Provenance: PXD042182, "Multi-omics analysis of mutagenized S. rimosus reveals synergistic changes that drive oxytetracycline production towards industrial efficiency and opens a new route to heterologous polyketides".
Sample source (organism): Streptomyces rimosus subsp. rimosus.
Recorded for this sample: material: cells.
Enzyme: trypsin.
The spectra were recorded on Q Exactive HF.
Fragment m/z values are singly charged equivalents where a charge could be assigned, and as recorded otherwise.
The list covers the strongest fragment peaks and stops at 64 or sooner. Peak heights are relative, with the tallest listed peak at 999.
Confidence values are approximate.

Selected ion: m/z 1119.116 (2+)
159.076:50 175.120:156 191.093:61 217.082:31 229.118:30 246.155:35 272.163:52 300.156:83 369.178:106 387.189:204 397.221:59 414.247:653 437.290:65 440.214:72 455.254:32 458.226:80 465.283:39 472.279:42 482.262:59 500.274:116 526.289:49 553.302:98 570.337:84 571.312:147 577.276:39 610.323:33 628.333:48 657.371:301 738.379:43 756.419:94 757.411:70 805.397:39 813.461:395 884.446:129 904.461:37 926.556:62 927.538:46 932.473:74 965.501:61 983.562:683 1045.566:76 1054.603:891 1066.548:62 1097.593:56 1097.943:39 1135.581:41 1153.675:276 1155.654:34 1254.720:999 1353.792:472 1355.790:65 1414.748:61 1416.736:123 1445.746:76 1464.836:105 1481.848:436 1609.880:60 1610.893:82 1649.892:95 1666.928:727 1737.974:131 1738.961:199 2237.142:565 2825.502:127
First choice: SALDLAGQQVTVAGLGVSGVPAAR
Posterior probability: 99%
Alternative assignments: none found
Mods: none
Chemical formula: C96H165N29O32
Theoretical neutral mass: 2236.2175 Da
Bonds covered: 18 of 23
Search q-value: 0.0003
Organism: Streptomyces rimosus
Fragment matches: 175.120 is y1; 246.155 is y2; 414.247 is y4; 570.337 is y6; 657.371 is y7; 813.461 is y9; 983.562 is y11; 1054.603 is y12; 1153.675 is y13; 1254.720 is y14; 1353.792 is y15; 1481.848 is y16; 1666.928 is y18; 1737.974 is y19; 159.076 is b2; 272.163 is b3; 387.189 is b4; 500.274 is b5; 571.312 is b6; 628.333 is b7; 884.446 is b9; 397.221 is y4-NH3; 1464.836 is y16-NH3; 369.178 is b4-H2O; 482.262 is b5-H2O; 553.302 is b6-H2O; 610.323 is b7-H2O; 738.379 is b8-H2O; 965.501 is b10-H2O; 1066.548 is b11-H2O; 1649.892 is b18-H2O; 472.279 is a5; 229.118 is internal LD; 300.156 is internal ALD